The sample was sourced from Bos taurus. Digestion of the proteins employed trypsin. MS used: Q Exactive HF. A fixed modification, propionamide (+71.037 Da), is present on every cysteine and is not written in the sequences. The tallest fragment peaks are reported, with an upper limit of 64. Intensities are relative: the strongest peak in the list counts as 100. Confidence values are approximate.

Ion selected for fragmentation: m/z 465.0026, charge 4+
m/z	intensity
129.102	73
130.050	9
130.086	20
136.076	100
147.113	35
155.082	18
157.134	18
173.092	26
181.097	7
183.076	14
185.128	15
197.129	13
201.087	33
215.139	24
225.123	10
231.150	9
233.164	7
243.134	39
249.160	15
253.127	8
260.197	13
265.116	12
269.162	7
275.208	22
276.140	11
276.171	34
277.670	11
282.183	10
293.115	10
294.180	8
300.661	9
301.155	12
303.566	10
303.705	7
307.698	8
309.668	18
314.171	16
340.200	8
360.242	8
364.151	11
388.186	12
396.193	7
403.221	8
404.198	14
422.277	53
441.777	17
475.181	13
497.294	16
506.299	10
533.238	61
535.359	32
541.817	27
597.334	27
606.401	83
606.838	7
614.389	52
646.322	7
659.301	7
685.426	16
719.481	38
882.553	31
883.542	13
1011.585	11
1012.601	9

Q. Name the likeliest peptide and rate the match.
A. M(+15.99)KQELEAEYLAIFKK (0.99)

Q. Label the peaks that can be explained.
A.
147.113 → y1
275.208 → y2
422.277 → y3
535.359 → y4
606.401 → y5
303.705 → y5 2+
719.481 → y6
360.242 → y6 2+
882.553 → y7
441.777 → y7 2+
1011.585 → y8
506.299 → y8 2+
541.817 → y9 2+
276.140 → b2
404.198 → b3
533.238 → b4
646.322 → b5
388.186 → b6 2+
129.102 → y1-H2O
130.086 → y1-NH3
497.294 → y8-H2O 2+
597.334 → y10-H2O 2+
340.200 → b3-CH4SO
157.134 → internal LA-CO
173.092 → internal EA-CO
183.076 → internal EA-H2O
185.128 → internal LA
201.087 → internal EA
215.139 → internal EL-CO
225.123 → internal EL-H2O
243.134 → internal EL
265.116 → internal EY-CO
276.171 → internal FK
293.115 → internal EY
314.171 → internal LEA
364.151 → internal AEY
136.076 → Y immonium

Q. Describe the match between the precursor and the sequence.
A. The calculated m/z equals 465.0011; accordingly, the error equals +3.2 ppm.

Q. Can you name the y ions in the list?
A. y1, y2, y3, y4, y5, y6, y7, y8 and y9.

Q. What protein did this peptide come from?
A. Sorting nexin 6 (SNX6, A0AAA9TVM3), residues 173 to 187.

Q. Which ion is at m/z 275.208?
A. m/z 275.208 = y2; the last 2 residues (KK), charge 1+.